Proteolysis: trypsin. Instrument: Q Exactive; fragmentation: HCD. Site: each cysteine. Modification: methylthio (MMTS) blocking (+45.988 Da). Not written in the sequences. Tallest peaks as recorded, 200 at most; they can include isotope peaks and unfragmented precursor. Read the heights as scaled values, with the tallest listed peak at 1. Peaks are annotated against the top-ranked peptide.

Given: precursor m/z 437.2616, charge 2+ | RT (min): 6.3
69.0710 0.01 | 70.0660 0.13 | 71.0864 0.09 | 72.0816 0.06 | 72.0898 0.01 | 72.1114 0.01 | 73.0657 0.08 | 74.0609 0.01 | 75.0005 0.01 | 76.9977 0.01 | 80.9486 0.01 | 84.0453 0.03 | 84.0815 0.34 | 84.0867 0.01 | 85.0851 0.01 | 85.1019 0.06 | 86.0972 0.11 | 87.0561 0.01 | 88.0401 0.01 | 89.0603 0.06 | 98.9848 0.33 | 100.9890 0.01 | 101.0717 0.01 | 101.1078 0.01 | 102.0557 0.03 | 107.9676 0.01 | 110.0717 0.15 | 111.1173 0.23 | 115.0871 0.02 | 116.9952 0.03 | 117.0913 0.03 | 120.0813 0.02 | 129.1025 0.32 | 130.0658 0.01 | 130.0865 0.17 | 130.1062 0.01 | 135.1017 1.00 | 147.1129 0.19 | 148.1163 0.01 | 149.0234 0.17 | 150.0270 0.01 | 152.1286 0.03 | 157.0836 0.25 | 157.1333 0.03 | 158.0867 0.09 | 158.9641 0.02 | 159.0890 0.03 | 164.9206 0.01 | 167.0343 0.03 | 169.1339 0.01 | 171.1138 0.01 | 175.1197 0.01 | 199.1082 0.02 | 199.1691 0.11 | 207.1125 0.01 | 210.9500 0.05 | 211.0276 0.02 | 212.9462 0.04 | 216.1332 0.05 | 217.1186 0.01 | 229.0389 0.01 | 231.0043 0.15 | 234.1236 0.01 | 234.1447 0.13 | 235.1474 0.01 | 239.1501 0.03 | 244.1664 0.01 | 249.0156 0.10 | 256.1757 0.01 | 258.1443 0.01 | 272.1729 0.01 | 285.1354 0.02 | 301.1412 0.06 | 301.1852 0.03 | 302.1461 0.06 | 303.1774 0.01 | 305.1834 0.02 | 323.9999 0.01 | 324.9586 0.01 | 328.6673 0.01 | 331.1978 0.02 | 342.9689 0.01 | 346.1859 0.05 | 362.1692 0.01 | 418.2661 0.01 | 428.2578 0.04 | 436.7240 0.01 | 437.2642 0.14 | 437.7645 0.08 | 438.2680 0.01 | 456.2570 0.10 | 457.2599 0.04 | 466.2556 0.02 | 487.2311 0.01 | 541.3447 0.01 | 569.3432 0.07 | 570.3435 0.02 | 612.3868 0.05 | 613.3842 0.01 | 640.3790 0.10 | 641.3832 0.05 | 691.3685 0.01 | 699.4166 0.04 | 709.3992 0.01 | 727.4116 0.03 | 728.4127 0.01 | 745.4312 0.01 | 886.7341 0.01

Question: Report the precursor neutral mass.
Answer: It is 872.509 Da, since (m/z − 1.00728) × 2 gives that value.

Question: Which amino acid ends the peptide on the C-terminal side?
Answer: Lysine, i.e. K.

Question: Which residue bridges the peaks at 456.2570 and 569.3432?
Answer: The gap is 113.0862, which matches leucine or isoleucine (L/I), residue mass 113.0841.

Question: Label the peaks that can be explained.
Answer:
- 72.08: imm(V)
- 84.05: imm(E-H2O)
- 84.08: imm(K-NH3)
- 85.09: imm(K-NH3) isotope
- 86.10: imm(L/I)
- 101.11: imm(K)
- 102.06: imm(E)
- 129.10: y1-H2O
- 130.09: y1-NH3
- 130.11: y1-H2O isotope
- 147.11: y1
- 148.12: y1 isotope
- 216.13: y2-H2O
- 217.12: y2-NH3
- 234.14: y2
- 235.15: y2 isotope
- 239.15: b2-NH3
- 256.18: b2
- 305.18: y3
- 418.27: y4
- 428.26: precursor-H2O++
- 437.26: precursor++
- 437.76: precursor++ isotope
- 438.27: precursor++ 2nd isotope
- 456.26: b4
- 457.26: b4 isotope
- 541.34: a5
- 569.34: b5
- 570.34: b5 isotope
- 612.39: a6
- 640.38: b6
- 641.38: b6 isotope
- 699.42: a7
- 709.40: b7-H2O
- 727.41: b7
- 728.41: b7 isotope

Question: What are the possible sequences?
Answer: VRAEIASK, 0.99